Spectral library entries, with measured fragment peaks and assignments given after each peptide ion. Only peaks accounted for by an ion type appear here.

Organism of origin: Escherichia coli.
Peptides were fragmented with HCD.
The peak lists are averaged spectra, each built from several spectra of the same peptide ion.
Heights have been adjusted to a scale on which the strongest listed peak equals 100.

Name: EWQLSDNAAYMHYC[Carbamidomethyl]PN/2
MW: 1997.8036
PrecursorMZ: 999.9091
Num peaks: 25
159.092 12 imm(W)
213.087 11 y2-NH3
214.155 11 int(QL-CO)
230.113 100 y2
242.150 10 int(QL)
288.134 30 a2
298.118 74 b2-H2O
315.145 22 int(WQ)
316.129 28 b2
390.144 23 y3
426.176 73 b3-H2O
444.186 38 b3
461.159 10 int(HYC[Carbamidomethyl])
539.261 8 b4-H2O
592.200 10 int(MHYC[Carbamidomethyl])
690.265 28 y5
821.306 16 y6
926.399 8 b8-H2O
984.370 15 y7
1055.405 15 y8
1240.485 9 y10
1355.513 10 y11
1425.518 8 y12-NH3
1442.545 29 y12
1555.631 15 y13
Match confidence: 0.99